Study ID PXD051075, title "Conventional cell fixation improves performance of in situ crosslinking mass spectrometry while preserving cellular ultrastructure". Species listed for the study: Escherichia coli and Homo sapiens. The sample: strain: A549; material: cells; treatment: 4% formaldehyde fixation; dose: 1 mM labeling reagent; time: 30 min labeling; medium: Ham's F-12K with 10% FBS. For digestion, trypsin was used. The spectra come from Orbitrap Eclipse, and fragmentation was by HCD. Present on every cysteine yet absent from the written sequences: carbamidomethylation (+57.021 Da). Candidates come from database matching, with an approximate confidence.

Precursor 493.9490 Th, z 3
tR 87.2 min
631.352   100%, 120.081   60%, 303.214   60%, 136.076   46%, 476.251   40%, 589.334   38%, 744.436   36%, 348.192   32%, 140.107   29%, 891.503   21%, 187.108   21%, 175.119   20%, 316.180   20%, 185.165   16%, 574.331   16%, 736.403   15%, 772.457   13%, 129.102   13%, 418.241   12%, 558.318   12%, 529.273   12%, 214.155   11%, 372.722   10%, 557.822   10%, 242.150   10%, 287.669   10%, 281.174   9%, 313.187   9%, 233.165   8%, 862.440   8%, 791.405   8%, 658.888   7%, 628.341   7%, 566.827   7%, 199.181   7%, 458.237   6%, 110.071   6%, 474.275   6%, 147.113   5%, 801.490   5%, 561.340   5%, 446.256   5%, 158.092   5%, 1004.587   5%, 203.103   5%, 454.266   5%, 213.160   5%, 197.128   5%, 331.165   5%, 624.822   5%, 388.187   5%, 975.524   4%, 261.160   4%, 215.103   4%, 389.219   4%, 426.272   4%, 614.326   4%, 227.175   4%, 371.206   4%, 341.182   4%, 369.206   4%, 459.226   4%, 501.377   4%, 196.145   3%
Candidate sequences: {"YK(+56.03)QIFLGGVDKR": 0.80}
Observed mass: 1478.825 Da
Peak assignments:
120.08: imm. F
136.08: imm. Y
158.09: y1-NH3
175.12: y1
187.11: int VD-CO
214.16: int QI-CO
215.10: int VD
233.17: int IF-CO
242.15: int QI
261.16: int IF
287.67: y5^2
303.21: y2
313.19: int K(+56.03)Q
316.18: y6^2
331.17: b2-NH3
348.19: b2
372.72: y7^2
389.22: int QIF
418.24: y3
426.27: int K(+56.03)QI
446.26: y8^2
458.24: b3-H2O
459.23: b3-NH3
476.25: b3
557.82: y10-H2O^2
558.32: y10-NH3^2
561.34: a4
566.83: y10^2
574.33: y5
589.33: b4
614.33: y6-NH3
631.35: y6
658.89: y11^2
736.40: b5
744.44: y7
891.50: y8
1004.59: y9